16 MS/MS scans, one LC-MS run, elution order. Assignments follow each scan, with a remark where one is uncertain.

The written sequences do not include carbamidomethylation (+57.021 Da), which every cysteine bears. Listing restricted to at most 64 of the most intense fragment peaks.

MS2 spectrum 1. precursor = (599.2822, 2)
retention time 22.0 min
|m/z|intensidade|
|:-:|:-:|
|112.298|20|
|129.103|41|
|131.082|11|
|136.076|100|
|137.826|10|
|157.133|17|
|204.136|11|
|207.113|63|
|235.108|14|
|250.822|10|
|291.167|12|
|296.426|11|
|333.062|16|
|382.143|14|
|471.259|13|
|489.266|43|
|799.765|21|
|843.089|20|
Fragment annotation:
y2 +GK	204.14
y3 +S	291.17
y5 +PT	489.27
b2 +AY	235.11
y1-H2O	129.10
y5-H2O	471.26
a2	207.11
imm. Y	136.08
Call: AYNQTMPTSGK, 0.85
Calculated monoisotopic mass: 1196.5496 Da | Matched intensity: 66% | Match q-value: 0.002 | Precursor neutral mass: 1196.550 Da | Order not shown by the fragments: A1-Y2, N3-M6, P7-T8, G10-K11

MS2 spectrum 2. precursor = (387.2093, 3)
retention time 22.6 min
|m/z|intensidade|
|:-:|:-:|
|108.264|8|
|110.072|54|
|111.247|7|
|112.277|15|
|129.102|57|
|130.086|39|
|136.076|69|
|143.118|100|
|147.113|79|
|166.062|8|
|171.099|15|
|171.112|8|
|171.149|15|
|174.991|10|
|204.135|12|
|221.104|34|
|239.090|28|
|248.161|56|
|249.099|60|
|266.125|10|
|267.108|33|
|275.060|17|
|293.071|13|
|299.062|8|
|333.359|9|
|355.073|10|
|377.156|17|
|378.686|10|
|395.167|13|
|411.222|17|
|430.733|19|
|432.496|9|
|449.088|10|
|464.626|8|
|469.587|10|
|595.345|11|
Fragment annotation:
y1 +K	147.11
y2 +T	248.16
y3 +Y	411.22
y5 +IA	595.35
y7^2 +HQ	430.73
b2 +AV	171.11
y1-H2O	129.10
y1-NH3	130.09
a2	143.12
internal EH-H2O	249.10
internal HQ	266.13
internal EH	267.11
internal EHQ-H2O	377.16
internal EHQ	395.17
imm. H	110.07
imm. Y	136.08
Call: AVEHQIAYTK, 0.95
Calculated monoisotopic mass: 1158.6033 Da | Matched intensity: 71% | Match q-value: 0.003 | Precursor neutral mass: 1158.606 Da | Order not shown by the fragments: A1-V2, H4-Q5, I6-A7

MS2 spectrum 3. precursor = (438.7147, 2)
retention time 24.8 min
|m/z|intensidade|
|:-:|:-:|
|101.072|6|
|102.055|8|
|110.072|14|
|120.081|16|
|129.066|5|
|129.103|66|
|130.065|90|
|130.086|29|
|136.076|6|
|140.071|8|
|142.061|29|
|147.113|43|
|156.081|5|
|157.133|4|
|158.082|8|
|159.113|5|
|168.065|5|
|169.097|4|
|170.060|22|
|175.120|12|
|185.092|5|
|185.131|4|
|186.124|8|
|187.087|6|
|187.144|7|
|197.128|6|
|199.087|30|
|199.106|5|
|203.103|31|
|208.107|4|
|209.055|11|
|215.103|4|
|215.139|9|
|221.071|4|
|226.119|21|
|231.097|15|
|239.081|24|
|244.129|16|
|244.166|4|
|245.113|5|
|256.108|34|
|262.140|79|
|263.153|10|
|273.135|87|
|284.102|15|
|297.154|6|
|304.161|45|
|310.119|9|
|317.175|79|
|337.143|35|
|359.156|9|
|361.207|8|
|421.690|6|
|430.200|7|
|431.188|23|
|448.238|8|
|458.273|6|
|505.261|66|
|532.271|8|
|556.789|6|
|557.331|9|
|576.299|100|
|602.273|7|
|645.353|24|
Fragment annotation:
y1 +K	147.11
y2 +D	262.14
y3 +V	361.21
y4 +S	448.24
y5 +G	505.26
y6 +A	576.30
y1-H2O	129.10
y1-NH3	130.09
y2-H2O	244.13
y2-NH3	245.11
b2-NH3	284.10
a2	273.14
precursor-NH3^2	430.20
internal GSVD	359.16
Call: NWAGSVDK, 0.98
Calculated monoisotopic mass: 875.4137 Da | Matched intensity: 42% | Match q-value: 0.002 | Precursor neutral mass: 875.415 Da | Order not shown by the fragments: N1-W2

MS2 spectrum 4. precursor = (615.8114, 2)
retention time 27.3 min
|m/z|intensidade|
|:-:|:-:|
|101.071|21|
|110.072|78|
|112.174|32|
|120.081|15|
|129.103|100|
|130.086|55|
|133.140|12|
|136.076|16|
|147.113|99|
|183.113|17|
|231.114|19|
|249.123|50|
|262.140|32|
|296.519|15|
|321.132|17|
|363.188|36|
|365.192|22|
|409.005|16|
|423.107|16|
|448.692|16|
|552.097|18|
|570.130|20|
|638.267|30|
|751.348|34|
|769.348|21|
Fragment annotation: no assignments
Call: unassigned
Precursor neutral mass: 1229.608 Da

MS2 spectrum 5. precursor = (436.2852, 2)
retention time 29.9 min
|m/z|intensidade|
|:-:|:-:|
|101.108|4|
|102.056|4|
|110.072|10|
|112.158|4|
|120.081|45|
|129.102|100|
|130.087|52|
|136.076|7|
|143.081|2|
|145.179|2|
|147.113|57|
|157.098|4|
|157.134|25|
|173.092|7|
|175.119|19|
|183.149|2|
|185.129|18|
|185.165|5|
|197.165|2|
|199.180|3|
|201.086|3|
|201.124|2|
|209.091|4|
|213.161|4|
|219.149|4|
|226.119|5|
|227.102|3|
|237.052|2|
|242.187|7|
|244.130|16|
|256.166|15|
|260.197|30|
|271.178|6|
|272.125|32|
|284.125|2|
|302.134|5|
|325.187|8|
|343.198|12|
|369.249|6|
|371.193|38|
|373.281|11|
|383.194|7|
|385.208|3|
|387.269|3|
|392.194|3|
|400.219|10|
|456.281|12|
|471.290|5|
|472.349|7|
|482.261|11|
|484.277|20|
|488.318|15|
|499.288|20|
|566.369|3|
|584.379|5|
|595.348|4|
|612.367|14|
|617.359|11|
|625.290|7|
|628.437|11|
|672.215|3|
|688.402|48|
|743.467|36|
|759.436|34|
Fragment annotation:
y1 +K	147.11
y2 +L	260.20
y3 +I	373.28
y7	743.47
b5	499.29
b6 +I	612.37
y1-H2O	129.10
y1-NH3	130.09
y2-H2O	242.19
b5-NH3	482.26
b6-NH3	595.35
a1	101.11
a5	471.29
a6	584.38
internal AEA	272.13
internal VAEA	371.19
imm. E	102.06
Call: KVAEAILK, 0.45 / KILEQLK, 0.05
More than one peptide fits the precursor and some of the fragments.
Precursor neutral mass: 870.556 Da
Another precursor seems to contribute: LAAETVIR, 2+, precursor 436.76. Ions: y1 175.12, b2 185.13, b3 256.17, b4 385.21, y3 387.27, y4 488.32, y5 617.36, y6 688.40, y7 759.44

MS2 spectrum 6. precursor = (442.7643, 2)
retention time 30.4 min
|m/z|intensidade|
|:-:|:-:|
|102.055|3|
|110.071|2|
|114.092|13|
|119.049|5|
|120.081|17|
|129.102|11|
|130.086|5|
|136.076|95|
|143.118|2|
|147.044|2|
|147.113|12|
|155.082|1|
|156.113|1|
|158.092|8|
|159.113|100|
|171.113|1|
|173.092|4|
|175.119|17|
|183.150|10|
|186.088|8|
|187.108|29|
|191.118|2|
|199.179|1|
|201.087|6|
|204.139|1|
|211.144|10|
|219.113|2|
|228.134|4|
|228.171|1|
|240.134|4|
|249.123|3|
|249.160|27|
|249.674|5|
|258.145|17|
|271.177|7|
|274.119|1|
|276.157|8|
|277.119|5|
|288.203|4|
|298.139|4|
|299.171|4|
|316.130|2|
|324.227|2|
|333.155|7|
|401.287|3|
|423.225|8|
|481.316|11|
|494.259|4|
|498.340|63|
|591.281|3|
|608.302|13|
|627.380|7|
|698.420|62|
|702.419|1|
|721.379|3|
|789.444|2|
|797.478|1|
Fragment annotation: no assignments
Call: unidentified
Precursor neutral mass: 883.514 Da

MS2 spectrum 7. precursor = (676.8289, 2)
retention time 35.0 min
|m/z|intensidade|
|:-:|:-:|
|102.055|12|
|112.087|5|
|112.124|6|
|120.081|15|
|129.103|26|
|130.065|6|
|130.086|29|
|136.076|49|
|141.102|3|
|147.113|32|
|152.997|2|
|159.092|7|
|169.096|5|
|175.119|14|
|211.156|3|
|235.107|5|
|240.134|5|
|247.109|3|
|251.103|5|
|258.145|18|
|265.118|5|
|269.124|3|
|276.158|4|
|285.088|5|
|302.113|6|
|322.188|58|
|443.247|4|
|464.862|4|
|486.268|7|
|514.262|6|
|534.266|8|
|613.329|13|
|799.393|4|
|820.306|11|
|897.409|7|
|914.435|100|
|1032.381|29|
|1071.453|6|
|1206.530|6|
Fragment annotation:
y1 +K	147.11
y2 +E	276.16
b4	514.26
b5 +V	613.33
b7 +WD	914.44
b9 +YE	1206.53
y1-H2O	129.10
y1-NH3	130.09
y2-H2O	258.15
b7-NH3	897.41
a4	486.27
internal WD	302.11
imm. E	102.06
imm. R-NH3	112.09
imm. Y	136.08
imm. W	159.09
Call: RVEEVWDYEK, 0.90
Calculated monoisotopic mass: 1351.6408 Da | Matched intensity: 61% | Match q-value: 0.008 | Precursor neutral mass: 1351.643 Da | Order not shown by the fragments: R1-E4, W6-D7

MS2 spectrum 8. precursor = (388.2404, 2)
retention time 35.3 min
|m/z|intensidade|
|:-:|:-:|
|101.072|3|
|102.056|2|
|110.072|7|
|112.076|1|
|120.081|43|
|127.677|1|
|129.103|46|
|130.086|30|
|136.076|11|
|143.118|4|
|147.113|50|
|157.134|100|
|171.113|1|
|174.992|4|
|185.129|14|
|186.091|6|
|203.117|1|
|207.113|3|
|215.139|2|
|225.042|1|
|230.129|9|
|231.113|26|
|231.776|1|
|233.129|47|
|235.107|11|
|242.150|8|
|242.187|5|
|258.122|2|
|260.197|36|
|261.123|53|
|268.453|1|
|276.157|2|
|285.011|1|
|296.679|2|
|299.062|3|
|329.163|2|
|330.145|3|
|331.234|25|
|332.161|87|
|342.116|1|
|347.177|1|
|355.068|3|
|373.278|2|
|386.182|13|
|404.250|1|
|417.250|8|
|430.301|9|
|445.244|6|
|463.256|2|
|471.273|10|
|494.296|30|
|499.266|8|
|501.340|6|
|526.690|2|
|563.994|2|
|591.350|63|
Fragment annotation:
y1 +K	147.11
y2 +L	260.20
y3 +A	331.23
y4 +Y	494.30
y5 +P	591.35
b2 +AL	185.13
b4 +PY	445.24
y1-H2O	129.10
y1-NH3	130.09
y2-H2O	242.19
a2	157.13
a4	417.25
internal YA-CO	207.11
internal PY-CO	233.13
internal YA	235.11
internal PY	261.12
internal PYA	332.16
imm. Y	136.08
Call: ALPYALK, 0.85
Calculated monoisotopic mass: 774.4640 Da | Matched intensity: 76% | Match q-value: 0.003 | Precursor neutral mass: 774.466 Da | Order not shown by the fragments: A1-L2

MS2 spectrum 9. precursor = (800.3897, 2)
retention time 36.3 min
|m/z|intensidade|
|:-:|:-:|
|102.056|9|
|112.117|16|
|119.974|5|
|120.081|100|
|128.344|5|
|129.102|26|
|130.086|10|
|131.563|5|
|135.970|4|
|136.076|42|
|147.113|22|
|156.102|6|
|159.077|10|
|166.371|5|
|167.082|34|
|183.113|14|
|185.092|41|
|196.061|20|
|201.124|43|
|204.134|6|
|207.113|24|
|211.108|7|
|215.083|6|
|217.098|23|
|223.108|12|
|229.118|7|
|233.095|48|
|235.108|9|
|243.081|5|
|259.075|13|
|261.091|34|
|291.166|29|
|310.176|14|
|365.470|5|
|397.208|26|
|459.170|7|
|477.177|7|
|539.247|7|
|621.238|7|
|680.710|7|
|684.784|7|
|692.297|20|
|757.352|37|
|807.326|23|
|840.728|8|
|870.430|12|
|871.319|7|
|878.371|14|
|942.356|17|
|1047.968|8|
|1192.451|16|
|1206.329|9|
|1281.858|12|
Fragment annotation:
y1 +K	147.11
y2 +Y	310.18
y3 +S	397.21
y6 +CSI	757.35
y7 +I	870.43
b2 +EV	229.12
y1-H2O	129.10
y1-NH3	130.09
b2-H2O	211.11
a1	102.06
a2	201.12
imm. Y	136.08
Call: EVTGTNQICSISYK, 0.90
Calculated monoisotopic mass: 1598.7610 Da | Matched intensity: 28% | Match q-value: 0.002 | Precursor neutral mass: 1598.765 Da | Order not shown by the fragments: E1-V2, T3-Q7, C9-I11

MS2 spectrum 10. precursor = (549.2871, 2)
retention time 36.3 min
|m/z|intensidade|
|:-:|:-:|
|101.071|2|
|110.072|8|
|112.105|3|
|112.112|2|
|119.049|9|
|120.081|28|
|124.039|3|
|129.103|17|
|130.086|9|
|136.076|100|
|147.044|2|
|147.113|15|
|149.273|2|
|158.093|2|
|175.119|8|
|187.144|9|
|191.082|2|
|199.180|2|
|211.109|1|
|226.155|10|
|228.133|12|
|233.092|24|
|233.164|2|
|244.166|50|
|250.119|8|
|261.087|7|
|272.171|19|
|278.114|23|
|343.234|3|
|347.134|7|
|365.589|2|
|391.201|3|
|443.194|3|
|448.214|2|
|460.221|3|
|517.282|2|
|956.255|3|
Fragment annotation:
y1 +K	147.11
y2 +P	244.17
y3 +V	343.23
b2 +YN	278.11
b3 +L	391.20
y1-H2O	129.10
y1-NH3	130.09
y2-H2O	226.16
b2-NH3	261.09
a2	250.12
internal NL	228.13
imm. Y	136.08
Call: YNLNYSVPK, 0.80
Precursor neutral mass: 1096.560 Da

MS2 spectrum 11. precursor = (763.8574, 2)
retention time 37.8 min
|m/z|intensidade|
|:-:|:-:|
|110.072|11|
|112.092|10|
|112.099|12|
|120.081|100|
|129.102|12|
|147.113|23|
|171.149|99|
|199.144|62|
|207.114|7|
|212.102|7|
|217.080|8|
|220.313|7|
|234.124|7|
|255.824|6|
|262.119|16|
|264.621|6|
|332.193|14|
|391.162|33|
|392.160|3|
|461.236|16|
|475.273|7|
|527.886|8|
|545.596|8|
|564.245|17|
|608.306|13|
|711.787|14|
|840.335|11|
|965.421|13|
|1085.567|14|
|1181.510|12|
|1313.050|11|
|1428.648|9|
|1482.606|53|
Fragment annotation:
y1 +K	147.11
y3 +NA	332.19
y4 +E	461.24
y5 +F	608.31
y10	1181.51
b2 +VV	199.14
y1-H2O	129.10
a2	171.15
internal SE	217.08
internal NF-CO	234.12
internal NF	262.12
internal NFE	391.16
imm. F	120.08
Call: VVFSEENNFENAK, 0.90
Calculated monoisotopic mass: 1525.7049 Da | Matched intensity: 64% | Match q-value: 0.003 | Precursor neutral mass: 1525.700 Da | Order not shown by the fragments: S4-N8, N11-A12

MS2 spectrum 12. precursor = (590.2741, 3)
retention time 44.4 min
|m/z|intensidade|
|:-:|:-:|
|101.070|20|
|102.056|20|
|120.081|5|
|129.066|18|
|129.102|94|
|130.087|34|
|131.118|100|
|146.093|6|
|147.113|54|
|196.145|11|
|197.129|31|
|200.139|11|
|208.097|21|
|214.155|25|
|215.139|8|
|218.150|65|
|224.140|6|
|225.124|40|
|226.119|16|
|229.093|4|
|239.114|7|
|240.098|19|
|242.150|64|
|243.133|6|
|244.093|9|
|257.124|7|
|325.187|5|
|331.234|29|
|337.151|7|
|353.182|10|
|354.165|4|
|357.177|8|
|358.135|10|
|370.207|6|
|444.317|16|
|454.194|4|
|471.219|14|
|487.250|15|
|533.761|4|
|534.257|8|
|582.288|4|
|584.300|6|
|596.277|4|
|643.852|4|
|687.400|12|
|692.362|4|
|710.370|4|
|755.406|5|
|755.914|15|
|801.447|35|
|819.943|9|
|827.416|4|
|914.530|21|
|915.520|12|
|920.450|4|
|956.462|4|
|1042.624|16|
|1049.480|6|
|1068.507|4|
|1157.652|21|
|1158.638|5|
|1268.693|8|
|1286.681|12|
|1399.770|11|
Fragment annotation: no assignments
Call: no confident match
Precursor neutral mass: 1767.800 Da
Some peaks fit a peptide that may have been co-isolated: LQQLEDKLNNELLAK, 3+, precursor 590.33. Ions: y1 147.11, y2 218.15, b2 242.15, y3 331.23, b3 370.21, y4 444.32, y6 687.40, y7 801.45, y8 914.53, y9 1042.62, y10 1157.65

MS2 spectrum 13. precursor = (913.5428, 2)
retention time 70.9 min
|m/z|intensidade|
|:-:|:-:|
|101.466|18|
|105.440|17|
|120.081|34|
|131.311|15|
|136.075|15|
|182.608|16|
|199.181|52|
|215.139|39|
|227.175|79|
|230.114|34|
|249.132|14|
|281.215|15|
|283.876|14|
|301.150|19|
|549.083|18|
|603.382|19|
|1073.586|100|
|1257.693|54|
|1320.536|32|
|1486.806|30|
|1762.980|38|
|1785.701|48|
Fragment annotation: no assignments
Call: unknown
Precursor neutral mass: 1825.071 Da

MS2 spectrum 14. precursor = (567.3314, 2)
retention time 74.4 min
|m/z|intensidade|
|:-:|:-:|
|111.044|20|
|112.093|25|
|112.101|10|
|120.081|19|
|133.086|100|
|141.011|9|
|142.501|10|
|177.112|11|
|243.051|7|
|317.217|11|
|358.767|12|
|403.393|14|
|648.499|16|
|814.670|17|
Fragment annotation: no assignments
Call: unassigned
Precursor neutral mass: 1132.648 Da

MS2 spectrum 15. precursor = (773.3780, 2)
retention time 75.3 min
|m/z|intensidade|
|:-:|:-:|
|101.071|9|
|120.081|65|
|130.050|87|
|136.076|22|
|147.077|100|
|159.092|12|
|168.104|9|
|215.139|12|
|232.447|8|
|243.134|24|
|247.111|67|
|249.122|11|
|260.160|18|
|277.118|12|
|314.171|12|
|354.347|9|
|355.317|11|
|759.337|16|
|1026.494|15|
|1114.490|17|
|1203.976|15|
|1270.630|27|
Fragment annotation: no assignments
Call: not identified
Precursor neutral mass: 1544.741 Da

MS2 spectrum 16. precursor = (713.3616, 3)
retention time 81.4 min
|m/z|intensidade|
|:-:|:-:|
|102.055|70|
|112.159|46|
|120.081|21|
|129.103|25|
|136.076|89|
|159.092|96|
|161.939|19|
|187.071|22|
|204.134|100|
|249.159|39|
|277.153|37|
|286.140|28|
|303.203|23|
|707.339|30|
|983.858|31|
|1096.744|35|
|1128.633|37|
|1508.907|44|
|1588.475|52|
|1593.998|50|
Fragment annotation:
y2 +GK	204.13
y3 +V	303.20
b2 +IY	277.15
y1-H2O	129.10
a2	249.16
internal GE	187.07
internal VGE	286.14
imm. E	102.06
imm. Y	136.08
imm. W	159.09
Call: IYVGEVLAAEAEWMCLVGK, 0.60
Precursor neutral mass: 2137.063 Da

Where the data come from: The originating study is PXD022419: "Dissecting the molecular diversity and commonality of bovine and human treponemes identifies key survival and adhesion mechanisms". Experimental condition: organism: Treponema pedis; material: cell pellet. Cleavage enzyme: trypsin. Data acquired on Q Exactive.